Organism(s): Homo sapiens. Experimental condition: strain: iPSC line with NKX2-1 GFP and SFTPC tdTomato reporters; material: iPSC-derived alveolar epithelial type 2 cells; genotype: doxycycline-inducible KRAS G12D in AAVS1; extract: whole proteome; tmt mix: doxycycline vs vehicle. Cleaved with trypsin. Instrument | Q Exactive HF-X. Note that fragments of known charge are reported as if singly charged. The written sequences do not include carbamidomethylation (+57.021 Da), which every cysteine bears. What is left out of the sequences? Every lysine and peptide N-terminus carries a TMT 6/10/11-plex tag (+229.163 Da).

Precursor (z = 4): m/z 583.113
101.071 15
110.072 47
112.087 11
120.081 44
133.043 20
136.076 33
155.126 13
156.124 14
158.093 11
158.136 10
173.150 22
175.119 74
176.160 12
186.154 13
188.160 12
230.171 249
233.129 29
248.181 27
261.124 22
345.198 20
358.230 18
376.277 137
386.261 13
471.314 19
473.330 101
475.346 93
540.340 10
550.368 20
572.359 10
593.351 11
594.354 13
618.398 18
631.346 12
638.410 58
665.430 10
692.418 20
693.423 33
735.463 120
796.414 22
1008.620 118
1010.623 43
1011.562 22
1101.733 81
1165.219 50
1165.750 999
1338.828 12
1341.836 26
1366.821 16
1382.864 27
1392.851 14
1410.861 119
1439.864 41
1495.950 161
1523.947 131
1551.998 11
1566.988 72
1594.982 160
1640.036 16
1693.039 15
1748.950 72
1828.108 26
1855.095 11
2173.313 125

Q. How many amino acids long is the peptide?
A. Residue count: 12.

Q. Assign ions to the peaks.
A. 376.277 is y1; 475.346 is y2; 638.410 is y3; 735.463 is y4; 345.198 is b1; 1410.861 is b6; 1523.947 is b7; 1594.982 is b8; 1855.095 is b10; 1392.851 is b6-H2O; 1382.864 is a6; 1495.950 is a7; 1566.988 is a8; 1165.219 is precursor++; 136.076 is imm. Y; 230.171 is whole tag

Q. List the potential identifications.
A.
  DYKKTSLAPYVK (0.99)

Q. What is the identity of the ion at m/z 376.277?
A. That's y1 at m/z 376.277, in other words the last residue (K), charge 1+.

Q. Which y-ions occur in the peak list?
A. y1, y2, y3 and y4.

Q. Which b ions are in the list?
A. b1, b6, b7, b8 and b10.